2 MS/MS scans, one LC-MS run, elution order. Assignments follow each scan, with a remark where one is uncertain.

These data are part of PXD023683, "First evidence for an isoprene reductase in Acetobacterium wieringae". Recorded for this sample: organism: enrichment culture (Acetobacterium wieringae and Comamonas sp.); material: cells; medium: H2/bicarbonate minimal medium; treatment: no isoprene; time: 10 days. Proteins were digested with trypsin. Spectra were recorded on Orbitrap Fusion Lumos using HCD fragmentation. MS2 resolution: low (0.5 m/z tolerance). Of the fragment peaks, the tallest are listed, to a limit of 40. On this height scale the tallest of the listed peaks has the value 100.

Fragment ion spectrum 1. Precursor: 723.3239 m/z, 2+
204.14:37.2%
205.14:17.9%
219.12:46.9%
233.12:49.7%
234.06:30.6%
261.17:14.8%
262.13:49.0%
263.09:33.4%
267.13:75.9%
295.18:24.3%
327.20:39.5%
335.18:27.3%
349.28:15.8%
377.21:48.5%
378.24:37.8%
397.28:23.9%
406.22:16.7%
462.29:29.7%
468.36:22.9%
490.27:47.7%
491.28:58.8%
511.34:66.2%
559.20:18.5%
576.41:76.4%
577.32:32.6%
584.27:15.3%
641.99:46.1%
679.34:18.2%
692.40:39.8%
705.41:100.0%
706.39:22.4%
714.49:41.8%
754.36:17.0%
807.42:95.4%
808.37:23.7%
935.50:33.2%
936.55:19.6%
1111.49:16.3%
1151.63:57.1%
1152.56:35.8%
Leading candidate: YMSEKN[Deamidated]GTQAMGK - 99%
Mods: deamidation on N6
Calculated monoisotopic mass: 1444.6327 Da
Cleavages seen: 8 of 12
Interpreted peaks:
204.14:37.2% "y2"
205.14:17.9% "unknown"
219.12:46.9% "unknown"
233.12:49.7% "unknown"
234.06:30.6% "unknown"
261.17:14.8% "unknown"
262.13:49.0% "unknown"
263.09:33.4% "unknown"
267.13:75.9% "a2"
295.18:24.3% "b2"
327.20:39.5% "unknown"
335.18:27.3% "y3"
349.28:15.8% "unknown"
377.21:48.5% "unknown"
378.24:37.8% "unknown"
397.28:23.9% "unknown"
406.22:16.7% "y4"
462.29:29.7% "unknown"
468.36:22.9% "y9^2"
490.27:47.7% "unknown"
491.28:58.8% "unknown"
511.34:66.2% "b4"
559.20:18.5% "unknown"
576.41:76.4% "y11^2"
577.32:32.6% "unknown"
584.27:15.3% "unknown"
641.99:46.1% "y12^2"
679.34:18.2% "unknown"
692.40:39.8% "y7"
705.41:100.0% "unknown"
706.39:22.4% "unknown"
714.49:41.8% "prec-H2O^2"
754.36:17.0% "b6"
807.42:95.4% "y8"
808.37:23.7% "y8 iso1"
935.50:33.2% "y9"
936.55:19.6% "y9 iso1"
1111.49:16.3% "b10"
1151.63:57.1% "y11"
1152.56:35.8% "y11 iso1"

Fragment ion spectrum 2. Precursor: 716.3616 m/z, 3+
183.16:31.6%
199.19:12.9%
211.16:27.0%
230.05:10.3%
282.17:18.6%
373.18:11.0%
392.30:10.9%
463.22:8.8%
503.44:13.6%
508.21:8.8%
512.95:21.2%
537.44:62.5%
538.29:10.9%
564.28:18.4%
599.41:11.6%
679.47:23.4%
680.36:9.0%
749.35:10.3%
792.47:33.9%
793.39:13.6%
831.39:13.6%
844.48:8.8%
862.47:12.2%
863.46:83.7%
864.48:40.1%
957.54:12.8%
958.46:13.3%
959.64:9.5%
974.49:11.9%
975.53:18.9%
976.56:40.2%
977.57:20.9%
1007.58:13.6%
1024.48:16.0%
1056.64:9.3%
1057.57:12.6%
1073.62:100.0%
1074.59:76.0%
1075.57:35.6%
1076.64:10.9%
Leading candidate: ILQEN[Deamidated]FDNVPIALDTANMK - 40%; else LLQEN[Deamidated]FDNVPIALDTANMK - 40%; else ILQENFDN[Deamidated]VPIALDTANMK - 15%
Interpreted peaks under the best match:
183.16:31.6% "unknown"
199.19:12.9% "a2"
211.16:27.0% "unknown"
230.05:10.3% "unknown"
282.17:18.6% "unknown"
373.18:11.0% "unknown"
392.30:10.9% "y3"
463.22:8.8% "y4"
503.44:13.6% "unknown"
508.21:8.8% "unknown"
512.95:21.2% "unknown"
537.44:62.5% "y10^2"
538.29:10.9% "unknown"
564.28:18.4% "y5"
599.41:11.6% "b5"
679.47:23.4% "y6"
680.36:9.0% "y6 iso1"
749.35:10.3% "unknown"
792.47:33.9% "y7"
793.39:13.6% "y7 iso1"
831.39:13.6% "unknown"
844.48:8.8% "b7-NH3"
862.47:12.2% "unknown"
863.46:83.7% "y8"
864.48:40.1% "y8 iso1"
957.54:12.8% "b8-H2O"
958.46:13.3% "b8-NH3"
959.64:9.5% "b8-NH3 iso1"
974.49:11.9% "unknown"
975.53:18.9% "b8"
976.56:40.2% "y9"
977.57:20.9% "y9 iso1"
1007.58:13.6% "unknown"
1024.48:16.0% "unknown"
1056.64:9.3% "y10-NH3 or b9-H2O"
1057.57:12.6% "b9-NH3"
1073.62:100.0% "y10"
1074.59:76.0% "unknown"
1075.57:35.6% "unknown"
1076.64:10.9% "unknown"